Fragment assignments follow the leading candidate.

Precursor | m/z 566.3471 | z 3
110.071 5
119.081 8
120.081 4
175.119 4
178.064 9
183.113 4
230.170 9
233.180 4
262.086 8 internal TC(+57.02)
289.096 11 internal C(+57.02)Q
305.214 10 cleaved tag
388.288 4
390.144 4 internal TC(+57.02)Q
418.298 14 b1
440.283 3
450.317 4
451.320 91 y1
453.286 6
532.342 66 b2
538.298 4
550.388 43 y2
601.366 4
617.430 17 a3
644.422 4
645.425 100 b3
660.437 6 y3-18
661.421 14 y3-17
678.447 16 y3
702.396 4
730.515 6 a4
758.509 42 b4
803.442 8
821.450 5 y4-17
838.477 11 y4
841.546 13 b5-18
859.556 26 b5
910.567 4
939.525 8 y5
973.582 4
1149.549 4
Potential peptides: {"(+304.21)-LNLLTC(+57.02)QVK(+304.21)": "very strong"}
Modified residues: a TMTpro tag on the N-terminus, carbamidomethylation on C6 and a TMTpro tag on K9 | Chemical formula: C63[13C]14H135N15[15N]4O20S | Monoisotopic mass: 1696.0203 Da | Error: -0.5 ppm | Bonds covered: 8 of 8 | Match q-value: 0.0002 | Observed mass: 1696.019 Da | Order taken from the database: none

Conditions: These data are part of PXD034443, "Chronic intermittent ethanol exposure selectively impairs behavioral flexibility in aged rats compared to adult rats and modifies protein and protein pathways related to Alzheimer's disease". Organism: Rattus norvegicus. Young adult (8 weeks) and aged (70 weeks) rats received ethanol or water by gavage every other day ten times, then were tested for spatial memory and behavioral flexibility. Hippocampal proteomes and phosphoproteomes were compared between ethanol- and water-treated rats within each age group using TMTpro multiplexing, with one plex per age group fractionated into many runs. Sample details: material: hippocampus; time: young adult (8 weeks old at start); tmt mix: ethanol gavage and water gavage rats; fraction: 24. The proteins underwent trypsin digestion. MS instrument: Q Exactive HF.